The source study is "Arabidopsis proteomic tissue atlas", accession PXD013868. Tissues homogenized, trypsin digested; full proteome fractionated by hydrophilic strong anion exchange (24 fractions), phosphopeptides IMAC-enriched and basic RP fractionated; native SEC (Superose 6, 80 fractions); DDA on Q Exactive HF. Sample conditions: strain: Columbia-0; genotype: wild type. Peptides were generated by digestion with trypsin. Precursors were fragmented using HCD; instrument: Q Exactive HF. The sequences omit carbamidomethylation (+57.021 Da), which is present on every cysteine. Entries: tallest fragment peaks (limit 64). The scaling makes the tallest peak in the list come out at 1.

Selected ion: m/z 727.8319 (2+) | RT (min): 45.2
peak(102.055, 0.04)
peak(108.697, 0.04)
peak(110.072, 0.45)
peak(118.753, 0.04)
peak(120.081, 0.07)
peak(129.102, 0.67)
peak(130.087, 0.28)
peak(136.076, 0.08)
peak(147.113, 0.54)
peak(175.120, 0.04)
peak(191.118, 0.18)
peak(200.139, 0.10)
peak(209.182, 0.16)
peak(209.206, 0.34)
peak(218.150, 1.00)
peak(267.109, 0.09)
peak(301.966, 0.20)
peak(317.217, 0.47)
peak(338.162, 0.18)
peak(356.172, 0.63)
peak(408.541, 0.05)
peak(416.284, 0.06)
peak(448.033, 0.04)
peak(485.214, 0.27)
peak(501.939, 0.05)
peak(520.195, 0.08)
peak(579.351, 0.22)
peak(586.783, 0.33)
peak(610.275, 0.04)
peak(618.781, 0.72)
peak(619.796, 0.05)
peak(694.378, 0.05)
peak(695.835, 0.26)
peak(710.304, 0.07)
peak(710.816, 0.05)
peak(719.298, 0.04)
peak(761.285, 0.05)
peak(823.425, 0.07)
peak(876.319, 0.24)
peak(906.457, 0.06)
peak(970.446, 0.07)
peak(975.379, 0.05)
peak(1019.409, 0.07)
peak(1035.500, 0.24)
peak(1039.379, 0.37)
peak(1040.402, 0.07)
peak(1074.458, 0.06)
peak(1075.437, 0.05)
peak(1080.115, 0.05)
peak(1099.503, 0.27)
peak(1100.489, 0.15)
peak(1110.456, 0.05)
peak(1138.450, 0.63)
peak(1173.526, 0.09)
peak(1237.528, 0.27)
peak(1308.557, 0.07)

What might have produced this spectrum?
AFHEM(ox)EDYVVAK
Match probability: 99%

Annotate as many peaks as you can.
y2 (218.150), y10²⁺ (618.781), y1-H2O (129.102), b9 (1138.450), b3 (356.172), y1 (147.113), y3 (317.217), immonium H (110.072), b8 (1039.379), y10-CH4SO²⁺ (586.783), y1-NH3 (130.087), b10 (1237.528), y9 (1099.503), b4 (485.214), p-CH4SO²⁺ (695.835), b7 (876.319), y9-CH4SO (1035.500), y5 (579.351), b3-H2O (338.162), a2 (191.118), y2-H2O (200.139), HE internal (267.109), b10-CH4SO (1173.526), immonium Y (136.076), b8²⁺ (520.195), y8 (970.446), immonium F (120.081), b11 (1308.557), y7 (823.425), b9-CH4SO (1074.458), y4 (416.284), y8-CH4SO (906.457), b6 (761.285), b8-CH4SO (975.379), a9 (1110.456), y6 (694.378), y10-NH3²⁺ (610.275), immonium E (102.055)